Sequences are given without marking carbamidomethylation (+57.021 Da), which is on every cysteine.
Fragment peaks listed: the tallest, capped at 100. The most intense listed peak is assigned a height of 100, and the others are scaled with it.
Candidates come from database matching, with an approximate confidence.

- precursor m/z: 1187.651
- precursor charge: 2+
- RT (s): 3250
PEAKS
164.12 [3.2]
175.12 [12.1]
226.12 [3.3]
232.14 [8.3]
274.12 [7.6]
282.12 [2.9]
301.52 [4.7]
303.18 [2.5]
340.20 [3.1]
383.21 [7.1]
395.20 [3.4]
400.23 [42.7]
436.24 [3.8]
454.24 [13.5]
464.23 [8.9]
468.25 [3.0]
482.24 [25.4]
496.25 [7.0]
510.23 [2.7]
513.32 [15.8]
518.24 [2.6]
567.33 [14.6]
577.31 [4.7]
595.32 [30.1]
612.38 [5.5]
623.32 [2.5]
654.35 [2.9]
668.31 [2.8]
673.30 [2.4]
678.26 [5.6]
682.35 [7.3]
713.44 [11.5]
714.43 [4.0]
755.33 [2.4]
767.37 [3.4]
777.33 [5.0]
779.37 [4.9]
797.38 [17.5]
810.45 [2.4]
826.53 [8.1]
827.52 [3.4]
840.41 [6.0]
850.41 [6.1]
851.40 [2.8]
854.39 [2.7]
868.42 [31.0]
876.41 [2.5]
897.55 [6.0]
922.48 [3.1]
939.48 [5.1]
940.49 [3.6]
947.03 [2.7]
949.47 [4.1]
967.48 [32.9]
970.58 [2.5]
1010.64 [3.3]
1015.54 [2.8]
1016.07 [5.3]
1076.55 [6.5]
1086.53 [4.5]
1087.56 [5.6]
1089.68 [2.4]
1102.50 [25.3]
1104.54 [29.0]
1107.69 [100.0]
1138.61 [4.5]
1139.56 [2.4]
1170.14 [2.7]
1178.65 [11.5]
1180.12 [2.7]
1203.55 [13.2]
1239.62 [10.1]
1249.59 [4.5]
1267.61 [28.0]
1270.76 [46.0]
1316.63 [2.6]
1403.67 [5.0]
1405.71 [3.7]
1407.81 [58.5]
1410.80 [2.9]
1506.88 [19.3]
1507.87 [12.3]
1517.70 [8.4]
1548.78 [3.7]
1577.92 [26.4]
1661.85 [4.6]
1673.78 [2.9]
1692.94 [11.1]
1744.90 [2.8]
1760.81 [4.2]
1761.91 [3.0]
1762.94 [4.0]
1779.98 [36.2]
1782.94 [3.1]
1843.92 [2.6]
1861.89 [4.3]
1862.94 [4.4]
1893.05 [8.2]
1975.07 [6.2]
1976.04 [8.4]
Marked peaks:
175.12: y1
303.18: y3
400.23: y4
513.32: y5
612.38: y6
713.44: y7
826.53: y8
897.55: y9
1010.64: y10
1107.69: y11
1270.76: y12
1407.81: y13
1506.88: y14
1577.92: y15
1692.94: y16
1779.98: y17
1893.05: y18
947.03: y18++
482.24: b5
595.32: b6
682.35: b7
797.38: b8
868.42: b9
967.48: b10
1104.54: b11
1267.61: b12
1548.78: b15
1661.85: b16
1975.07: b19
383.21: y4-NH3
1089.68: y11-H2O
464.23: b5-H2O
577.31: b6-H2O
779.37: b8-H2O
850.41: b9-H2O
949.47: b10-H2O
1086.53: b11-H2O
1249.59: b12-H2O
1744.90: b17-H2O
922.48: b18-H2O++
454.24: a5
567.33: a6
1076.55: a11
1239.62: a12
1178.65: p-H2O++
226.12: internal PGA
282.12: internal GSH
395.20: internal GSHI
Suggested sequence: VTGSHISDAVHYPLALTVLPGAR
Match confidence: 99%
Modifications: none; Elemental formula: C107H172N30O31; Calculated mass: 2373.2805 Da; Explained intensity: 75%; Measured neutral mass: 2373.287 Da

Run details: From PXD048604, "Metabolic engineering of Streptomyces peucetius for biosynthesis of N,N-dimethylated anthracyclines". The sample was obtained from Streptomyces peucetius subsp. caesius. Digestion enzyme: trypsin. Setup: Q Exactive HF, HCD.